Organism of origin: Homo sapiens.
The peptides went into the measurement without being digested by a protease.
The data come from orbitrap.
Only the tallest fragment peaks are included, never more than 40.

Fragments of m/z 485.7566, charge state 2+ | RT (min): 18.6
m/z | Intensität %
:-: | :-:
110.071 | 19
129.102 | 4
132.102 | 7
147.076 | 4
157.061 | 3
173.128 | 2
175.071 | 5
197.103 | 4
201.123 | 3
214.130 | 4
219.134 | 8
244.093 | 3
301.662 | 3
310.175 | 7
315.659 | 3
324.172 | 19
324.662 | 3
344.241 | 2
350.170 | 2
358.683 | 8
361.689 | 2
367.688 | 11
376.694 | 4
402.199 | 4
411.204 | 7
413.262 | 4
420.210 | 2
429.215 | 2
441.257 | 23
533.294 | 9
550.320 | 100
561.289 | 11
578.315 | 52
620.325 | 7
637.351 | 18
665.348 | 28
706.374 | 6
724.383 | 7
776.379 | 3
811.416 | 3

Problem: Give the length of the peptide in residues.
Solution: A total of 9 residues.

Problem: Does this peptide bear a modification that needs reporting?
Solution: No modifications to list.

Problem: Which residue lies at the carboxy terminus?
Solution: Leucine or isoleucine, L/I.

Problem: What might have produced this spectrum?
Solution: GRINHSSSL [confident, 99%]

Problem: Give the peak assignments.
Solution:
132.102,y1 +L
219.134,y2 +S
214.130,b2 +GR
441.257,b4 +IN
578.315,b5 +H
665.348,b6 +S
376.694,b7++ +S
420.210,b8++ +S
201.123,y2-H2O
197.103,b2-NH3
561.289,b5-NH3
324.172,b6-H2O++
324.662,b6-NH3++
367.688,b7-H2O++
411.204,b8-H2O++
413.262,a4
550.320,a5
637.351,a6
147.076,internal SS-CO
157.061,internal SS-H2O
175.071,internal SS
110.071,H immonium